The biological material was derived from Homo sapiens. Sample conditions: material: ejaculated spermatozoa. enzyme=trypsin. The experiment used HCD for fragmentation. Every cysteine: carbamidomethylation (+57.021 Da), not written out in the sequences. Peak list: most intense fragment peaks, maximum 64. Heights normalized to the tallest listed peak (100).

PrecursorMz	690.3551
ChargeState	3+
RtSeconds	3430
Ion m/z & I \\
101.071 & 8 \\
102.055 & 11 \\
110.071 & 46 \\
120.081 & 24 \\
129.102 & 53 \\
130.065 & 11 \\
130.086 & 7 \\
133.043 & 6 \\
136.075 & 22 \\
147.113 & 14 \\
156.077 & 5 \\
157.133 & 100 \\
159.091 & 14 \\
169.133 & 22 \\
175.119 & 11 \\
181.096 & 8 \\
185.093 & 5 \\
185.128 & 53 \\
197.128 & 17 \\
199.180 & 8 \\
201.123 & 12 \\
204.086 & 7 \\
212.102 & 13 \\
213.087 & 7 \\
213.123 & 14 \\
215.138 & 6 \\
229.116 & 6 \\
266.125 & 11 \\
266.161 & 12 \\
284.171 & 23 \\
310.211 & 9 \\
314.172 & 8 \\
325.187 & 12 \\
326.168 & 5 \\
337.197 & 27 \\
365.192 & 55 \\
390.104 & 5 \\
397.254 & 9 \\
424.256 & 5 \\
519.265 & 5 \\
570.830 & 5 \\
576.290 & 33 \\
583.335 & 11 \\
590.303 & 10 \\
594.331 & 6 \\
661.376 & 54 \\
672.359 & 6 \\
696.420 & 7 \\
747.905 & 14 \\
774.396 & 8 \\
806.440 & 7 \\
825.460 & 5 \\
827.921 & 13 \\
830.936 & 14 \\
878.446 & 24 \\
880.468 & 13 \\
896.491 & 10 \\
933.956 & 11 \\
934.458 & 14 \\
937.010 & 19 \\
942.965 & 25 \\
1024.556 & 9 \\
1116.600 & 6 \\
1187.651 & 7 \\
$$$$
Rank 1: ALETCGGDLKQAEIWLHK (prob. 99%)
Mods: only the fixed ones
Calculated mass: 2068.0412 Da
Error: +1.1 ppm
Peak identities: immonium Q (101.071) | immonium E (102.055) | immonium H (110.071) | y1-H2O (129.102) | y1-NH3 (130.086) | immonium C(cam) (133.043) | y1 (147.113) | a2 (157.133) | immonium W (159.091) | b2 (185.128) | internal-DL-CO (201.123) | internal-DL (229.116) | y2-H2O (266.161) | y2 (284.171) | b3 (314.172) | internal-CGGD (390.104) | y3 (397.254) | y4 (583.335) | y5 (696.420) | y13^2 (747.905) | y6 (825.460) | y14^2 (827.921) | y15^2 (878.446) | y7 (896.491) | y16-H2O^2 (933.956) | y16-NH3^2 (934.458) | y16^2 (942.965) | y8 (1024.556)